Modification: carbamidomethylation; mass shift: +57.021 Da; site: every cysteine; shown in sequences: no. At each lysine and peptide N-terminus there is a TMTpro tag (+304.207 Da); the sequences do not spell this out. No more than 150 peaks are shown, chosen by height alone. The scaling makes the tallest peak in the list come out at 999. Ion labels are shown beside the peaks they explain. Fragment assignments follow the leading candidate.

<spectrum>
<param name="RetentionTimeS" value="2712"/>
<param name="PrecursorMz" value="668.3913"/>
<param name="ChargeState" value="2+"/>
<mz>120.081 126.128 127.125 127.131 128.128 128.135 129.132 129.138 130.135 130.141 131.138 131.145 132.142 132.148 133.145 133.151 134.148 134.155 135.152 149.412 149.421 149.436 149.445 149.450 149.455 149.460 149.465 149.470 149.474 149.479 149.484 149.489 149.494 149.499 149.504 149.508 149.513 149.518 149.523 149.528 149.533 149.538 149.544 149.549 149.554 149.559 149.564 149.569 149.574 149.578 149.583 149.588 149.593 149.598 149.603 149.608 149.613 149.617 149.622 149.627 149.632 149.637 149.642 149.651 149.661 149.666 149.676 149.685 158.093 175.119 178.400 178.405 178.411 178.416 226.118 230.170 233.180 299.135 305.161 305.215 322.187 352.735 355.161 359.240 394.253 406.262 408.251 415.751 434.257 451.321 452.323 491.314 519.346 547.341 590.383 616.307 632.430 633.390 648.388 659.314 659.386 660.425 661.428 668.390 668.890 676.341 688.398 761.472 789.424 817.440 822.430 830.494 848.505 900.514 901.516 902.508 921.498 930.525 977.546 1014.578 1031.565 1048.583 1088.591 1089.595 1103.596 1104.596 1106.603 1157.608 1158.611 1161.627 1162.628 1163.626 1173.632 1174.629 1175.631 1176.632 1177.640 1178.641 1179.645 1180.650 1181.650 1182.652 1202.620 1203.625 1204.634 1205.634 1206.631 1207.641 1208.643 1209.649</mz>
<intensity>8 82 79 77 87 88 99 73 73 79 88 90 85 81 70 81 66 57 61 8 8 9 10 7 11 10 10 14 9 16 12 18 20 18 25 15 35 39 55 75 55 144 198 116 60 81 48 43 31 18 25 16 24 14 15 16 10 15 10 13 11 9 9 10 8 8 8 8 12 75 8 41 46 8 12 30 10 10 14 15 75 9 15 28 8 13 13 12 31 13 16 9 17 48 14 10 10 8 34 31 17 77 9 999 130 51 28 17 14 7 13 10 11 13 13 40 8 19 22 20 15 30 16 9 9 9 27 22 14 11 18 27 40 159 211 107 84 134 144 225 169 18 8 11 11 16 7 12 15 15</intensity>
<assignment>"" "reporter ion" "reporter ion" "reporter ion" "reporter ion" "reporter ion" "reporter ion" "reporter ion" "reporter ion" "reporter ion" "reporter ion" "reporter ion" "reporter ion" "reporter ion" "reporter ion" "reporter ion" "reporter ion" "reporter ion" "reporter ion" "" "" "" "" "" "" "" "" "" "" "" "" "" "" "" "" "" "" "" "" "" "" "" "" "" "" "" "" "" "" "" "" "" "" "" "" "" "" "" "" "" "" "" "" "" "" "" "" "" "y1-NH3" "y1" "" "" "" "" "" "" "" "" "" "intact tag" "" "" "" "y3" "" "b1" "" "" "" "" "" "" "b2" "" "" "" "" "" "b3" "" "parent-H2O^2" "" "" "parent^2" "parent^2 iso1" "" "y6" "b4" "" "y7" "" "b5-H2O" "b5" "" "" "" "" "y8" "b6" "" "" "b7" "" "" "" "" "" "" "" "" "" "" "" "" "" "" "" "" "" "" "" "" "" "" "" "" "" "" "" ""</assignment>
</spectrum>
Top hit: TLELSEALR, 90%
PTMs: only the fixed ones; Error: -3.7 ppm; Explained intensity: 43%; Bonds covered: 8 of 8; Source protein: Pericentrin (PCNT, O95613); Species: Homo sapiens

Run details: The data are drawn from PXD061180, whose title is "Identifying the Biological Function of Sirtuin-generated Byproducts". The material is from Homo sapiens. Sample details: strain: HCT116; material: cell lysate; extract: soluble fraction after 48-58 °C heat gradient; multiplexed treatments: water control, O-acetyl-ADP-ribose, ADP-ribose, nicotinamide, NAD, AMP (1 mM each). Enzyme: trypsin. Recorded with HCD fragmentation (instrument: Orbitrap Fusion Lumos).